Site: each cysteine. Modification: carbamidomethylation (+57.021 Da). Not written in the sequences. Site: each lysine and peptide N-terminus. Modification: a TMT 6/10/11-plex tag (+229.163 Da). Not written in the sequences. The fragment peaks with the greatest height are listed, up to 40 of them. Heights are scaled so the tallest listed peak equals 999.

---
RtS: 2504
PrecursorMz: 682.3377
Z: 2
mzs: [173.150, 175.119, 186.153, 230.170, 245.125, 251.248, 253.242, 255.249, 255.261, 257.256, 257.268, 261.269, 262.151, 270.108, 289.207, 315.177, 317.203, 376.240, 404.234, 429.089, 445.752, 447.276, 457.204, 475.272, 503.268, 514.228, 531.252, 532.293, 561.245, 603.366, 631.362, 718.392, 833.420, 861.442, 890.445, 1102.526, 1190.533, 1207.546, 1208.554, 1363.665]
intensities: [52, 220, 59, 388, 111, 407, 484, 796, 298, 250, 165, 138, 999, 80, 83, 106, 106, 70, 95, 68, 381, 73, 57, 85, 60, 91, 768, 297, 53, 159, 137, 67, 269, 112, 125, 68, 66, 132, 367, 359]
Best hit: SSAGVSDGPDSR (confident)
Modifications: only the fixed ones | Calculated monoisotopic mass: 1362.6578 Da | Share of listed intensity explained: 54% | Observed mass: 1362.661 Da
Peak assignments:
| m/z | ion |
|---|---|
| 175.119 | y1 |
| 230.170 | cleaved tag |
| 245.125 | y2-17 |
| 262.151 | y2 |
| 270.108 | int(DGP) |
| 289.207 | a1 |
| 317.203 | b1 |
| 376.240 | a2 |
| 404.234 | b2 |
| 447.276 | a3 |
| 457.204 | y4-17 |
| 475.272 | b3 |
| 514.228 | y5-17 |
| 531.252 | y5 |
| 532.293 | b4 |
| 603.366 | a5 |
| 631.362 | b5 |
| 718.392 | b6 |
| 833.420 | b7 |
| 890.445 | b8 |
| 1102.526 | b10 |
| 1363.665 | precursor |

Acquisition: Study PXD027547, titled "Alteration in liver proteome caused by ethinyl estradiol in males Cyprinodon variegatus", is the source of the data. Sample organism: Cyprinodon variegatus. Conditions of this sample: run type: fraction series; material: liver; sex: male; TMT mix: 5 ethinyl estradiol 100 ng/L pools and 5 solvent control (DMSO) pools; time: 7 days exposure. Digestion: trypsin. Instrument = LTQ Orbitrap Elite.